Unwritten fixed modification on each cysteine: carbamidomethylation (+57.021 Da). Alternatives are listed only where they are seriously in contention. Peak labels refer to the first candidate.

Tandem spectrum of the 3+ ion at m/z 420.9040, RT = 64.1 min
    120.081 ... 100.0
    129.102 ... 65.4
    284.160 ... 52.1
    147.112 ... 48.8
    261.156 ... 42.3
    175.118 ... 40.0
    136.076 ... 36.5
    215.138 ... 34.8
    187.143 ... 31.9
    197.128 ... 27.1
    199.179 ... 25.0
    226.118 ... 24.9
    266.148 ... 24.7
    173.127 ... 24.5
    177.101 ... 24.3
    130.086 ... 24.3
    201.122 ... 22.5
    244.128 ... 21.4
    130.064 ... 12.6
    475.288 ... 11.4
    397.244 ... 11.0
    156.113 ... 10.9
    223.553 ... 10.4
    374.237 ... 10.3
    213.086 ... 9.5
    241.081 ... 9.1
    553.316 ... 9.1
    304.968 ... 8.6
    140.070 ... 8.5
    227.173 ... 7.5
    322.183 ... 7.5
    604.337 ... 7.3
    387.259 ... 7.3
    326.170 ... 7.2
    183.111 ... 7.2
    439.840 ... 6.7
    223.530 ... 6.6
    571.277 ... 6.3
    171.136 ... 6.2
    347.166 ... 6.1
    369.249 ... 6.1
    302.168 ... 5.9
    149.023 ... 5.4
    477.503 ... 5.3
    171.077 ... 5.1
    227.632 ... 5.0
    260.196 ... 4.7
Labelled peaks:
* 129.102 = y1-H2O
* 284.160 = b3-H2O
* 147.112 = y1
* 261.156 = y2
* 215.138 = b2
* 187.143 = a2
* 197.128 = b2-H2O
* 130.086 = y1-NH3
* 244.128 = y2-NH3
* 475.288 = y4
* 397.244 = b4-H2O
* 374.237 = y3
* 604.337 = y5
* 302.168 = b3
Match: LTSLLEETLNK
Confidence: 99%
PTMs: none; Chemical formula: C55H97N13O20; Theoretical neutral mass: 1259.6973 Da; Precursor mass error: -5.6 ppm; Explained intensity: 44%; Backbone bonds with an ion: 7 of 10; Species: Mus musculus; Observed mass: 1259.690 Da

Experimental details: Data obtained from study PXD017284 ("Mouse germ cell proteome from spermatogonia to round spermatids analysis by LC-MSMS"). The sample was taken from Mus musculus. The digesting enzyme was trypsin. Recorded with HCD fragmentation (instrument: Q Exactive HF).